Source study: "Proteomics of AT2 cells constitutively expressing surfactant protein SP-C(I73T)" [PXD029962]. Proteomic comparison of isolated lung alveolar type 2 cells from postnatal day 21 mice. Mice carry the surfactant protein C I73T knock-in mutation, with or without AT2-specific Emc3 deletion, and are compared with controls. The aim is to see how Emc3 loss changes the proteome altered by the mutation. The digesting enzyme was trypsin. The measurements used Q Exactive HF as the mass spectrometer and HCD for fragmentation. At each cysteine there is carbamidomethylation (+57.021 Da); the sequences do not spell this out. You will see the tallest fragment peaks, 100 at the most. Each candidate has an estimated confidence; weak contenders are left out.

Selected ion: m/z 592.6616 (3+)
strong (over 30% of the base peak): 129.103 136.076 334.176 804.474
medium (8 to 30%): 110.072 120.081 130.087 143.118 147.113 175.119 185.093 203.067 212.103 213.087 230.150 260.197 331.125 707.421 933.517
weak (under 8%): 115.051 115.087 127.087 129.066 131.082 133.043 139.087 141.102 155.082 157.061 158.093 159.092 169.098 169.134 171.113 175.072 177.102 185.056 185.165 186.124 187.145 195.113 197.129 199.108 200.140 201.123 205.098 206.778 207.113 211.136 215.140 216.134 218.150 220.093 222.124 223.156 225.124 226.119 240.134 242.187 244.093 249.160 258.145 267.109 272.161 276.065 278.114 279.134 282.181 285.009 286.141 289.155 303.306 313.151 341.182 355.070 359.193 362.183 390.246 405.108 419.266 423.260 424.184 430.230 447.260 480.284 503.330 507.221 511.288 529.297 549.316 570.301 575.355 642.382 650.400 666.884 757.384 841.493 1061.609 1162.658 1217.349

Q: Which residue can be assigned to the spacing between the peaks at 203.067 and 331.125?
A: A difference of 128.058 is observed; it matches glutamine (Q), residue mass 128.059.

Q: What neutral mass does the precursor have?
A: 1774.963 Da [(m/z − 1.00728) × 3].

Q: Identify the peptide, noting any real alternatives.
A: SDQLGITKEPGFISKR (confidence 99%)

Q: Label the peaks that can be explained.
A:
- 120.081: Imm-F
- 158.093: y1-NH3+
- 175.072: a2+
- 175.119: y1+
- 185.056: b2-H2O+
- 203.067: b2+
- 272.161: int GIT
- 331.125: b3+
- 341.182: int TKE-H2O
- 359.193: int TKE
- 390.246: y3+
- 503.330: y4+
- 650.400: y5+
- 666.884: y12++
- 707.421: y6+
- 804.474: y7+
- 933.517: y8+
- 1061.609: y9+
- 1162.658: y10+

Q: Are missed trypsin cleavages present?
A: 2 found, after K8 and K15.